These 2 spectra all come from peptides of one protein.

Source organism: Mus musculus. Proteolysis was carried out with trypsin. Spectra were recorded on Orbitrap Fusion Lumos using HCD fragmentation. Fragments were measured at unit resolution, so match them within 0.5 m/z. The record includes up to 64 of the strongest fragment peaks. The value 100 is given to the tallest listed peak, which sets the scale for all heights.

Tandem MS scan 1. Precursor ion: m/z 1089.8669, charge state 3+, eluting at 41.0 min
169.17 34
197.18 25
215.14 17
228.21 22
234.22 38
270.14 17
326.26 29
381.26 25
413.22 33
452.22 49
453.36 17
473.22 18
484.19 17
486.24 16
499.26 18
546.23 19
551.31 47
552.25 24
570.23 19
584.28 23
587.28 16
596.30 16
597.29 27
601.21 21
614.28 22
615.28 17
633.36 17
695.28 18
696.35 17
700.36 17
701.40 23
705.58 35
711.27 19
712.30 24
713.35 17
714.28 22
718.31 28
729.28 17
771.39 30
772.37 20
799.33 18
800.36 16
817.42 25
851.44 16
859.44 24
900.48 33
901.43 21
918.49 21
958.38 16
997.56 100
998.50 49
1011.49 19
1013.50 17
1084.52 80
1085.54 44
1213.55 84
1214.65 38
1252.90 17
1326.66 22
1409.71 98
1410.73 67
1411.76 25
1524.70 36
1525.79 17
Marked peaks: 234.22 -> y2+ +SK | 381.26 -> y3+ +F | 452.22 -> y4+ +A | 551.31 -> y5+ +V | 714.28 -> y6+ +Y | 771.39 -> y7+ +G | 900.48 -> y8+ +E | 997.56 -> y9+ +P | 499.26 -> y9++ | 1084.52 -> y10+ +S | 1213.55 -> y11+ +E | 1409.71 -> y13+ +PV | 705.58 -> y13++ | 1524.70 -> y14+ +D | 473.22 -> b5+ | 587.28 -> b6+ +N | 718.31 -> b7+ +M | 817.42 -> b8+ +V | 918.49 -> b9+ +T | 270.14 -> b3-H2O+ | 570.23 -> b6-NH3+ | 700.36 -> b7-H2O+ | 799.33 -> b8-H2O+ | 1013.50 -> b10-H2O+ | 453.36 -> y4+ isotope | 998.50 -> y9+ isotope | 1085.54 -> y10+ isotope | 1214.65 -> y11+ isotope | 1410.73 -> y13+ isotope | 1525.79 -> y14+ isotope
Best match: SSIGQNMVTIVQSNGNLDPVESPEGYVAFSK
Match probability: 0.99

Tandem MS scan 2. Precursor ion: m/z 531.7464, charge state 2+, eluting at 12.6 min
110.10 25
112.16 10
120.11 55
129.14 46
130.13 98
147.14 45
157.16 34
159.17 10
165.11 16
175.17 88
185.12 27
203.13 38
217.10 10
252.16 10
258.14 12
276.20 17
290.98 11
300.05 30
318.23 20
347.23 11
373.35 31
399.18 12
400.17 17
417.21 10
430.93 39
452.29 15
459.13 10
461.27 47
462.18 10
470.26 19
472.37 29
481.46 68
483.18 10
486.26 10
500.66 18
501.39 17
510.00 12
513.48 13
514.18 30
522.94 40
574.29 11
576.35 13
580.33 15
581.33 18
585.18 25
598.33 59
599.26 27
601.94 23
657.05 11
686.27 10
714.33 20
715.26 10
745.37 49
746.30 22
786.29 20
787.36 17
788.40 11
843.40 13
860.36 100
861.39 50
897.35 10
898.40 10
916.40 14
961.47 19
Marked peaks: 147.14 -> y1+ +K | 276.20 -> y2+ +E | 347.23 -> y3+ +A | 461.27 -> y4+ +N | 598.33 -> y5+ +H | 745.37 -> y6+ +F | 373.35 -> y6++ | 860.36 -> y7+ +D | 430.93 -> y7++ | 961.47 -> y8+ +T | 481.46 -> y8++ | 203.13 -> b2+ +TT | 318.23 -> b3+ +D | 916.40 -> b8+ | 129.14 -> y1-H2O+ | 130.13 -> y1-NH3+ | 258.14 -> y2-H2O+ | 580.33 -> y5-H2O+ | 581.33 -> y5-NH3+ | 843.40 -> y7-NH3+ | 185.12 -> b2-H2O+ | 898.40 -> b8-H2O+ | 175.17 -> a2+ | 574.29 -> a5+ | 522.94 -> precursor-H2O++ | 110.10 -> H immonium | 120.11 -> F immonium | 462.18 -> y4+ isotope | 599.26 -> y5+ isotope | 746.30 -> y6+ isotope | 861.39 -> y7+ isotope
Best match: TTDFHNAEK
Match probability: 0.99

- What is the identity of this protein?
  Transferrin receptor protein 1 (Tfrc, Q62351).

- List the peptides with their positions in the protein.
  SSIGQNMVTIVQSNGNLDPVESPEGYVAFSK (196-226), TTDFHNAEK (660-668).

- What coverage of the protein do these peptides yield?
  40 of 763 residues covered (5%).